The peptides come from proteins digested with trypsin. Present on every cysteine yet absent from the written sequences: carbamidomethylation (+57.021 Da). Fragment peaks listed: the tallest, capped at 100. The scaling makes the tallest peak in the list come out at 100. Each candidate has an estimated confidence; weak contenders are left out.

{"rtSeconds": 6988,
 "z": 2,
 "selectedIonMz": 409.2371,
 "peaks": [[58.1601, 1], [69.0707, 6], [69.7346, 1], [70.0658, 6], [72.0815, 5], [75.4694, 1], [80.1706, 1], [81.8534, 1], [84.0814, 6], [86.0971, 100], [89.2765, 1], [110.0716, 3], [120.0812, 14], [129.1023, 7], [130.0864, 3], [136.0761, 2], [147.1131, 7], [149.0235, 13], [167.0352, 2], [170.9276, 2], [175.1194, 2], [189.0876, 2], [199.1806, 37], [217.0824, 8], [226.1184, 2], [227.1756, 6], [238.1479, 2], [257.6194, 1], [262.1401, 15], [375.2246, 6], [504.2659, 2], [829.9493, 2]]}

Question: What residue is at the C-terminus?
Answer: The residue is lysine (K).

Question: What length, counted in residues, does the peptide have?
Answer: It contains 7 residues.

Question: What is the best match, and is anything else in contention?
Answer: IISEIDK - 0.95

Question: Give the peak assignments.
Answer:
mz,ion
84.08,immonium K-NH3
86.10,immonium L/I
129.10,y1-H2O
130.09,y1-NH3
147.11,y1
189.09,SE-CO internal
199.18,a2
217.08,SE internal
227.18,b2
262.14,y2
375.22,y3
504.27,y4

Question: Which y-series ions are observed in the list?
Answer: y1, y2, y3 and y4.

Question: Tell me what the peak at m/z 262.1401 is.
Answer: The peak at m/z 262.1401 comes from y2, that is, the last 2 residues (DK), charge 1+.

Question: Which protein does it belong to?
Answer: Putative peptidyl-prolyl cis-trans isomerase HP_0175 (HP_0175, P56112, Helicobacter pylori), residues 173 to 179.